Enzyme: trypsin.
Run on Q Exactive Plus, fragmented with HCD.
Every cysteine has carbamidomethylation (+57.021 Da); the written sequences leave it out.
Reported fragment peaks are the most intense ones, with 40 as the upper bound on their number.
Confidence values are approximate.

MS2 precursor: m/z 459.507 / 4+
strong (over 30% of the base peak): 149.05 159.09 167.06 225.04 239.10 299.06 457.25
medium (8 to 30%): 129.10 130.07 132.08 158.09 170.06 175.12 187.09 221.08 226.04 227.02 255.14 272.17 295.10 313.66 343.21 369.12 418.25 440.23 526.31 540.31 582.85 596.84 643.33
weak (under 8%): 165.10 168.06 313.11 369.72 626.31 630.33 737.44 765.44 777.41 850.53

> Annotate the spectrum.
175.12 -> y1, 272.17 -> y2, 343.21 -> y3, 457.25 -> y4, 643.33 -> y5, 369.72 -> b7²⁺, 418.25 -> b8²⁺, 540.31 -> b10²⁺, 596.84 -> b11²⁺, 158.09 -> y1-NH3, 255.14 -> y2-NH3, 440.23 -> y4-NH3, 626.31 -> y5-NH3, 313.66 -> y5-NH3²⁺, 159.09 -> immonium W

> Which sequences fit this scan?
- KADAPVRPPFLWNAPR | firm

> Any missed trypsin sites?
1 left uncut: after K1.

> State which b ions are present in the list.
b7, b8, b10 and b11.